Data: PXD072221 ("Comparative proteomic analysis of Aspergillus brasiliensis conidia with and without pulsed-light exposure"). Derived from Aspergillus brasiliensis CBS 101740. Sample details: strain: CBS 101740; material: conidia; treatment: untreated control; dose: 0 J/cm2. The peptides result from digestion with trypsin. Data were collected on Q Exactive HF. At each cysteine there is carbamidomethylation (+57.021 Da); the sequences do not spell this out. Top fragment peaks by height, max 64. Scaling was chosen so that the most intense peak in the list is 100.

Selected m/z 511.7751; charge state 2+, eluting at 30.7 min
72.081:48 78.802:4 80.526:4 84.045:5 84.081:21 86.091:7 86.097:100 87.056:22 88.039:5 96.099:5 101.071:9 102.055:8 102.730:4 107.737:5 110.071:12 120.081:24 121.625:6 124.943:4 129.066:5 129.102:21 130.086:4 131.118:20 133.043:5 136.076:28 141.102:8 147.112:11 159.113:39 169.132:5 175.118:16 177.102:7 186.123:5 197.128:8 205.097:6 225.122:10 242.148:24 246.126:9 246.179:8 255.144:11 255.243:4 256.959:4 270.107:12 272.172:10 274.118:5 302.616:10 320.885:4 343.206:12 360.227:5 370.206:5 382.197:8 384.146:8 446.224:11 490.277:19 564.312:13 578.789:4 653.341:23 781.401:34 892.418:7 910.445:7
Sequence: IQQYFAPR
Match confidence: firm
Next best: none
Chemical formula: C48H71N13O12
Calculated mass: 1021.5345 Da
Precursor mass error: +1.1 ppm
Explained intensity: 45%
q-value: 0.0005
From protein: Prephenate dehydrogenase [NADP(+)] (ASPBRDRAFT_51846, A0A1L9UWX2)
Location: 404-411
Order taken from the database: I1-Q2
Peak identities: {"y1": 175.118, "y2": 272.172, "y3": 343.206, "y4": 490.277, "y5": 653.341, "y6": 781.401, "b2": 242.148, "b3": 370.206, "y2-NH3": 255.144, "y7-NH3": 892.418, "b2-NH3": 225.122, "imm. Q-NH3": 84.045, "imm. L/I": 86.097, "imm. Q": 101.071, "imm. F": 120.081, "imm. Y": 136.076}